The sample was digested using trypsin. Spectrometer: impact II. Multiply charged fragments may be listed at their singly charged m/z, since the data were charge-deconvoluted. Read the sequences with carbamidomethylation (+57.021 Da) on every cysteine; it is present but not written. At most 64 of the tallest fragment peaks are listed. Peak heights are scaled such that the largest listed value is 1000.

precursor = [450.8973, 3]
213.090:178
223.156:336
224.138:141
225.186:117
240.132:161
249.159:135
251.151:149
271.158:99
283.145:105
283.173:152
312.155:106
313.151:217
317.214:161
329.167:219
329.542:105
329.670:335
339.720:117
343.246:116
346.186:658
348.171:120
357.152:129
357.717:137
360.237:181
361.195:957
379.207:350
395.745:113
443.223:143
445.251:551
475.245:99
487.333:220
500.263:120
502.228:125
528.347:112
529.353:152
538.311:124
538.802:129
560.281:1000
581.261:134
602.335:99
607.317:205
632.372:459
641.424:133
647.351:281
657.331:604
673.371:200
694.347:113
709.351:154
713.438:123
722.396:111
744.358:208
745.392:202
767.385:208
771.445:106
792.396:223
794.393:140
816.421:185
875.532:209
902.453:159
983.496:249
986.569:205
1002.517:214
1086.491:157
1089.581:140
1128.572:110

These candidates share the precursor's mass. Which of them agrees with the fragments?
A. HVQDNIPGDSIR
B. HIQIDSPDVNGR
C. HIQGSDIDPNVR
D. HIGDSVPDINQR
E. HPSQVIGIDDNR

Answer: B
Ion matches (b and y): 2 for A, 10 for B, 3 for C, 2 for D and 1 for E.

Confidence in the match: 99%
Explained peaks: 223.156 a2, 251.151 b2, 312.155 int PDV, 329.167 y6++, 346.186 y3, 361.195 b3-H2O, 379.207 b3, 445.251 y4, 560.281 y5, 607.317 b5, 657.331 y6, 694.347 b6, 744.358 y7